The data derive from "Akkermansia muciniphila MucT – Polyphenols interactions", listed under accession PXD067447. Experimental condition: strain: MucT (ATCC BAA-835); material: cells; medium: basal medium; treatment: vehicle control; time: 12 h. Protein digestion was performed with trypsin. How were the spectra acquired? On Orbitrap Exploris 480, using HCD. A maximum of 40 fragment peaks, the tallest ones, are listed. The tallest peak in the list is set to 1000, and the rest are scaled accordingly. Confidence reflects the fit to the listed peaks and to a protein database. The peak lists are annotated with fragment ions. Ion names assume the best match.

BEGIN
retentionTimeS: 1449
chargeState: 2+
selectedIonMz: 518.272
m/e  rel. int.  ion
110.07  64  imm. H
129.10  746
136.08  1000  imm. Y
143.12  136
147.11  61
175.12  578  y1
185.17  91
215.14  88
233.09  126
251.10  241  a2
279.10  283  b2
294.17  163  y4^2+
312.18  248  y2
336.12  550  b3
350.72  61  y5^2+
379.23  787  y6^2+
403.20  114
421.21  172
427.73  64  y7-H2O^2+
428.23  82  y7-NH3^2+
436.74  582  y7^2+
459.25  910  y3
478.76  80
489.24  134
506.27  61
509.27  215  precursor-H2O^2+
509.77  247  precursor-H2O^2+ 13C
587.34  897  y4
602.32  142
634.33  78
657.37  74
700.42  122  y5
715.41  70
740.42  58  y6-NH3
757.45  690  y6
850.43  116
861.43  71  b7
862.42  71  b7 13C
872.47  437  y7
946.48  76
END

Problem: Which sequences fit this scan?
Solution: YDGLKFHR
Confidence: 0.99

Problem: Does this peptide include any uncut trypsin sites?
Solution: n = 1; after K5.

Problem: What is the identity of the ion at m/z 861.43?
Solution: The signal at m/z 861.43 corresponds to b7, namely the first 7 residues (YDGLKFH), charge 1+.

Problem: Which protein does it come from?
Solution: Peptidyl-prolyl cis-trans isomerase (Amuc_1026, B2UQW7), residues 41 to 48.

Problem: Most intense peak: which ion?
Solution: m/z 136.08: imm. Y, the immonium ion of tyrosine.